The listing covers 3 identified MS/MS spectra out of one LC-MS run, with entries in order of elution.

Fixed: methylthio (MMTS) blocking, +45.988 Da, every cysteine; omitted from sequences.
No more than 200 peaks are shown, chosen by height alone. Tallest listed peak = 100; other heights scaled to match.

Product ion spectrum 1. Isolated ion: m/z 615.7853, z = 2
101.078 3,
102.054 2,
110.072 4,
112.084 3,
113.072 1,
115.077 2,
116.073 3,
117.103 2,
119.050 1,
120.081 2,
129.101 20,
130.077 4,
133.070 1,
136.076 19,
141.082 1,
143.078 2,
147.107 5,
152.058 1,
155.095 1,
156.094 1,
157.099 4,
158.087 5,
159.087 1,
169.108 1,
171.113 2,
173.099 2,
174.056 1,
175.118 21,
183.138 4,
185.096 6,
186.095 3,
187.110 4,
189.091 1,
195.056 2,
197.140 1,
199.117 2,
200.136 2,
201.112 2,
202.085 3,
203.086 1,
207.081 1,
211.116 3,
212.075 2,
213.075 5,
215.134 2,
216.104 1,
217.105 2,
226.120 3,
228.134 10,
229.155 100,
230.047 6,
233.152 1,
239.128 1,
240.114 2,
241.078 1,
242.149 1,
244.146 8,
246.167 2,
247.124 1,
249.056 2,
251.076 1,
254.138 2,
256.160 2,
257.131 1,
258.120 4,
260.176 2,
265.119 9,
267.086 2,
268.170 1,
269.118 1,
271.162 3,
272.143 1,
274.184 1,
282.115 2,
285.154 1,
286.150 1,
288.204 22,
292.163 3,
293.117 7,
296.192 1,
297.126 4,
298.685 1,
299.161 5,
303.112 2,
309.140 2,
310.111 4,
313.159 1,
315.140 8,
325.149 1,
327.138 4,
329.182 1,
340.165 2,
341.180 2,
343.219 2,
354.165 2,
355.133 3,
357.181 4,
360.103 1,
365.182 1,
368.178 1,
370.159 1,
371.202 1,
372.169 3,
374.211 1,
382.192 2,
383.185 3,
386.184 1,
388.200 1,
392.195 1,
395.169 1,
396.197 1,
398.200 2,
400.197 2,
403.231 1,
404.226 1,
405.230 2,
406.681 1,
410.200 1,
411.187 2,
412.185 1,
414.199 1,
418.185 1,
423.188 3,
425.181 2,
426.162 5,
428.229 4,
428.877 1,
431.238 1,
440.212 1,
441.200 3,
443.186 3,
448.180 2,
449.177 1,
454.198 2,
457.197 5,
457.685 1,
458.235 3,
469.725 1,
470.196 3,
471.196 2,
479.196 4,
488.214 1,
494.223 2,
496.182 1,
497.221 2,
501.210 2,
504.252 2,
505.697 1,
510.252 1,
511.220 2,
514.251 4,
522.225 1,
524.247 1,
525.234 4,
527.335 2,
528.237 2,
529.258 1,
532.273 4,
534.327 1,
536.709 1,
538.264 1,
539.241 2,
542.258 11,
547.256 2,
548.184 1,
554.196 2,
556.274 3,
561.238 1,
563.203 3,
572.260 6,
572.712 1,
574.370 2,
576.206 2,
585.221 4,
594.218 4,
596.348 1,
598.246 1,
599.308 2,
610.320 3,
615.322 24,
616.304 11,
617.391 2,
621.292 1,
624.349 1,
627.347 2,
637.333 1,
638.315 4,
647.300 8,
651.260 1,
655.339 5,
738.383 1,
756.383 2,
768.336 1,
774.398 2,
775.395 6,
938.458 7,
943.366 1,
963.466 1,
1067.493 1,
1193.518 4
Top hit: YEYKDEDLR
ID confidence: high
Annotation: 175.118 (y1), 288.204 (y2), 403.231 (y3), 532.273 (y4), 647.300 (y5), 775.395 (y6), 388.200 (y6²⁺), 938.458 (y7), 1067.493 (y8), 943.366 (b7), 265.119 (a2), 102.054 (imm(E)), 136.076 (imm(Y))

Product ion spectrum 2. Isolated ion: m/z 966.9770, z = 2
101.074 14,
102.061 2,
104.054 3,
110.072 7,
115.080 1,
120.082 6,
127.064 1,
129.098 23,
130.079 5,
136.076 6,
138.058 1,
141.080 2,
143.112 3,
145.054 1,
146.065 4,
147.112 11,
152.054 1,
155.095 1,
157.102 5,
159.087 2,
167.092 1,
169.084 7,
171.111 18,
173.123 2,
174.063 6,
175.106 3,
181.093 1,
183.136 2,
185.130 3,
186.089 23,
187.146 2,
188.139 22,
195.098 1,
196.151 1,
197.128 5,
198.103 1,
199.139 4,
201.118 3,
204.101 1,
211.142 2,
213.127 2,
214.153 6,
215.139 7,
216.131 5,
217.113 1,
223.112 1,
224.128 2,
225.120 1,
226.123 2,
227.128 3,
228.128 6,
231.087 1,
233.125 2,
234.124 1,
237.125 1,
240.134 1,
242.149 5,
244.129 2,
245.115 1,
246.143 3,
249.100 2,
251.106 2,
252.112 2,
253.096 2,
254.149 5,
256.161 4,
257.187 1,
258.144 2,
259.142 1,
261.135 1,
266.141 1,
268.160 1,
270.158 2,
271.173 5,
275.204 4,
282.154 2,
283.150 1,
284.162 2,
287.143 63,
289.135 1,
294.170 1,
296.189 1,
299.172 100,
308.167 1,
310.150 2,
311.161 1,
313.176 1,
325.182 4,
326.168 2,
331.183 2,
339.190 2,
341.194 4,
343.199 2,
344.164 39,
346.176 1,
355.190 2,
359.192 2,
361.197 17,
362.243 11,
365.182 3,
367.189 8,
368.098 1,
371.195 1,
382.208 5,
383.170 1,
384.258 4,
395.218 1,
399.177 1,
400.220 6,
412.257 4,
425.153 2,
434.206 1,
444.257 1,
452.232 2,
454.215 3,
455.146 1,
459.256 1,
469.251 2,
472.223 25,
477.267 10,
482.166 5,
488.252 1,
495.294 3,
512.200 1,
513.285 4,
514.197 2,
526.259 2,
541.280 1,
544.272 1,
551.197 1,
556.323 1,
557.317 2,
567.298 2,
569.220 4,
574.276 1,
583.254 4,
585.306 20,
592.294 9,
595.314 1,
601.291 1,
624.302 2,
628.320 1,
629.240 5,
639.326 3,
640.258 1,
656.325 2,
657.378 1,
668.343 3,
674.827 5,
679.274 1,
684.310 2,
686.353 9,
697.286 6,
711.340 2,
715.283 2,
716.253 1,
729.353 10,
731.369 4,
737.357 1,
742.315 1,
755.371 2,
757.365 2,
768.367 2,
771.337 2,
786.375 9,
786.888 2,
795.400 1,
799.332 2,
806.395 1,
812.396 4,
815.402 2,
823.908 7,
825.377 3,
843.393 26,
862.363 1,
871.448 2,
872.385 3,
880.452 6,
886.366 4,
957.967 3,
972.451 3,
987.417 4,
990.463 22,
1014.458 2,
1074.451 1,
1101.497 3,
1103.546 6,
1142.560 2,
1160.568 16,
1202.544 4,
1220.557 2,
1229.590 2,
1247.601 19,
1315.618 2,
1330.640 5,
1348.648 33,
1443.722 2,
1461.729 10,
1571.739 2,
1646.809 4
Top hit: (+42.01)-MIGQITSGLFGGHDDSKK
ID confidence: high
Annotation: 147.112 (y1), 362.243 (y3), 477.267 (y4), 592.294 (y5), 729.353 (y6), 786.375 (y7), 843.393 (y8), 990.463 (y9), 1103.546 (y10), 1160.568 (y11), 1247.601 (y12), 624.302 (y12²⁺), 1348.648 (y13), 674.827 (y13²⁺), 1461.729 (y14), 731.369 (y14²⁺), 795.400 (y15²⁺), 1646.809 (y16), 823.908 (y16²⁺), 880.452 (y17²⁺), 287.143 (b2), 344.164 (b3), 472.223 (b4), 585.306 (b5), 686.353 (b6), 459.256 (y4-H2O), 711.340 (y6-H2O), 768.367 (y7-H2O), 825.377 (y8-H2O), 972.451 (y9-H2O), 1142.560 (y11-H2O), 1229.590 (y12-H2O), 1330.640 (y13-H2O), 1443.722 (y14-H2O), 786.888 (y15-NH3²⁺), 815.402 (y16-NH3²⁺), 871.448 (y17-H2O²⁺), 454.215 (b4-H2O), 567.298 (b5-H2O), 668.343 (b6-H2O), 755.371 (b7-H2O), 812.396 (b8-H2O), 146.065 (a1), 957.967 (p-H2O²⁺), 171.111 (internal IG), 186.089 (internal GQ), 197.128 (internal IT-H2O), 214.153 (internal QI-CO), 215.139 (internal IT), 240.134 (internal SGL-H2O), 242.149 (internal QI), 258.144 (internal SGL), 299.172 (internal IGQ), 343.199 (internal QIT), 359.192 (internal ITSG), 399.177 (internal FGGH), 400.220 (internal GQIT), 412.257 (internal IGQI), 104.054 (imm(M)), 110.072 (imm(H)), 120.082 (imm(F))

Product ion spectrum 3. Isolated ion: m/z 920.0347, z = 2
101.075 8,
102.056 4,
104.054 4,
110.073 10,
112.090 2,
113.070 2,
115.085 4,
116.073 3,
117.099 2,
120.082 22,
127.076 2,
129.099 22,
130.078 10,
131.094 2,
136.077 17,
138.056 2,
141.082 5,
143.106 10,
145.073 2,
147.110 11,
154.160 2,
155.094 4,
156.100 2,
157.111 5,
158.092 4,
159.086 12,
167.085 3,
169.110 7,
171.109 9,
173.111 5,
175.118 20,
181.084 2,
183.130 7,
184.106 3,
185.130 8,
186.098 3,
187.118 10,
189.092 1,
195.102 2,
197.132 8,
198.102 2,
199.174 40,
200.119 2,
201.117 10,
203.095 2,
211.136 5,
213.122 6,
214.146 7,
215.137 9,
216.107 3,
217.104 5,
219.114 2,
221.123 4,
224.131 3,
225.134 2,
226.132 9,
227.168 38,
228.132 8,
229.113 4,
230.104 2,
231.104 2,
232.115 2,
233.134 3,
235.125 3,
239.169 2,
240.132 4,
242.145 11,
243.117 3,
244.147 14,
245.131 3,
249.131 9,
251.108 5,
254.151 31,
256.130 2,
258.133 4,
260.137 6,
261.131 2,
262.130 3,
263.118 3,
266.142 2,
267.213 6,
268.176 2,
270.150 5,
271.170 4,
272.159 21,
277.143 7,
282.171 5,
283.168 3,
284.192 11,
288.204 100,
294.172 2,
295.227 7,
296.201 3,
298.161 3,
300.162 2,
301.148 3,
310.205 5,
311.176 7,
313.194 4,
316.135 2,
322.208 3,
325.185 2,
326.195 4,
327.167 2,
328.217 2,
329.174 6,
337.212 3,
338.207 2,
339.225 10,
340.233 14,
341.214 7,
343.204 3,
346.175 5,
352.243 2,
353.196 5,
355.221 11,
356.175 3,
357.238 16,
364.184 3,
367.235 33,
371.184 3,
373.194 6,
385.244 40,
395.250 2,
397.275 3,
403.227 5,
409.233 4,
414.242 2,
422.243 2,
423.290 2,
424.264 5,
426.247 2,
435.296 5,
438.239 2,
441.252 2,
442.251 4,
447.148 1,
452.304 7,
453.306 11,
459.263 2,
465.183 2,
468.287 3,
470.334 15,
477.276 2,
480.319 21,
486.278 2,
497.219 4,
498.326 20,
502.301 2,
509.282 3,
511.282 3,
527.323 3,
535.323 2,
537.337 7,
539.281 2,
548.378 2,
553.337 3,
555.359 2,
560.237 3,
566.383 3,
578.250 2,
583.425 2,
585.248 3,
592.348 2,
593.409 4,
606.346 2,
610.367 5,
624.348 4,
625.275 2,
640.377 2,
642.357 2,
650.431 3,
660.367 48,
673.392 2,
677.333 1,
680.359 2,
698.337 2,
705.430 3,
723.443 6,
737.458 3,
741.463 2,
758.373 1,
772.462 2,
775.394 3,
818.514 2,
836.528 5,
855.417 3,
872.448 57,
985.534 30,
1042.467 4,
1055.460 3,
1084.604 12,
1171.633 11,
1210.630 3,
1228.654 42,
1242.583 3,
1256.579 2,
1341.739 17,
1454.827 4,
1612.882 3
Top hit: IIGTLLGSVLPDGTVDIR
ID confidence: high
Annotation: 175.118 (y1), 288.204 (y2), 403.227 (y3), 502.301 (y4), 660.367 (y6), 775.394 (y7), 872.448 (y8), 985.534 (y9), 1084.604 (y10), 1171.633 (y11), 1228.654 (y12), 1341.739 (y13), 1454.827 (y14), 1612.882 (y16), 284.192 (b3), 385.244 (b4), 498.326 (b5), 158.092 (y1-NH3), 642.357 (y6-H2O), 758.373 (y7-NH3), 855.417 (y8-NH3), 1210.630 (y12-H2O), 367.235 (b4-H2O), 480.319 (b5-H2O), 593.409 (b6-H2O), 650.431 (b7-H2O), 737.458 (b8-H2O), 836.528 (b9-H2O), 470.334 (a5), 215.137 (internal TL), 254.151 (internal IGT-H2O), 272.159 (internal IGT), 585.248 (internal PDGTVD)

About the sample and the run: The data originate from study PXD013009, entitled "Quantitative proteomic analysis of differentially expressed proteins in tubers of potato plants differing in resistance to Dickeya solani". Sample from Solanum tuberosum. The study compares tuber proteomes of potato cultivars and diploid Solanum hybrid clones that are highly resistant or susceptible to the soft-rot bacterium Dickeya solani. Tubers were wounded and inoculated with bacteria, mock-inoculated with water, or left intact, and sampled 8 hours later for label-free proteomics. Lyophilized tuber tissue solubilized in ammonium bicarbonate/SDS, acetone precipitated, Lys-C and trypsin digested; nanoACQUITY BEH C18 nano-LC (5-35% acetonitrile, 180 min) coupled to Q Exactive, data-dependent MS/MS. Experimental condition: material: tuber tissue. The digesting enzyme was trypsin. The data come from Q Exactive.